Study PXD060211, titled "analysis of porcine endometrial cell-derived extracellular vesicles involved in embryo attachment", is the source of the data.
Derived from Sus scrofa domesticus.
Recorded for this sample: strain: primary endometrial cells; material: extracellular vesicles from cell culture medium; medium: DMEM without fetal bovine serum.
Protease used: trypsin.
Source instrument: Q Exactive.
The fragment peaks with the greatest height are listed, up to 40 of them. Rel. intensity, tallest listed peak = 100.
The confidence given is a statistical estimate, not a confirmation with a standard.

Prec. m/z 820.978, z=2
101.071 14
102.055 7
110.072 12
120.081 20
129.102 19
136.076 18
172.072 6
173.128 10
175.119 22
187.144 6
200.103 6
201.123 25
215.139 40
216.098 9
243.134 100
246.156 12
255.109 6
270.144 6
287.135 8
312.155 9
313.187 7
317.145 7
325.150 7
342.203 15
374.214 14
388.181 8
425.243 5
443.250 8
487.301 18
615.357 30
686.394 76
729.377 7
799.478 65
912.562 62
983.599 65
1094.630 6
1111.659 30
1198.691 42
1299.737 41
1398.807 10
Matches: {"LEVTSQALLAQLQAR": "90%"}
Molecular formula: C71H125N21O23
Monoisotopic mass: 1639.9257 Da
Matched intensity: 88%
Bond coverage: 13 of 14
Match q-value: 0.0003
Source protein: Lactosylceramide 4-alpha-galactosyltransferase (A4GALT, A0A0B8RZT0)
Protein's organism: Sus scrofa
Measured neutral mass: 1639.941 Da
Interpreted peaks:
101.071 14 immonium Q
102.055 7 immonium E
110.072 12 ?
120.081 20 ?
129.102 19 ?
136.076 18 ?
172.072 6 ?
173.128 10 int(VT-CO)
175.119 22 y1
187.144 6 ?
200.103 6 int(QA)
201.123 25 int(VT)
215.139 40 a2
216.098 9 int(SQ)
243.134 100 b2
246.156 12 y2
255.109 6 ?
270.144 6 ?
287.135 8 int(SQA)
312.155 9 ?
313.187 7 int(QAL)
317.145 7 int(TSQ)
325.150 7 ?
342.203 15 b3
374.214 14 y3
388.181 8 int(TSQA)
425.243 5 b4-H2O
443.250 8 b4
487.301 18 y4
615.357 30 y5
686.394 76 y6
729.377 7 b7
799.478 65 y7
912.562 62 y8
983.599 65 y9
1094.630 6 y10-NH3
1111.659 30 y10
1198.691 42 y11
1299.737 41 y12
1398.807 10 y13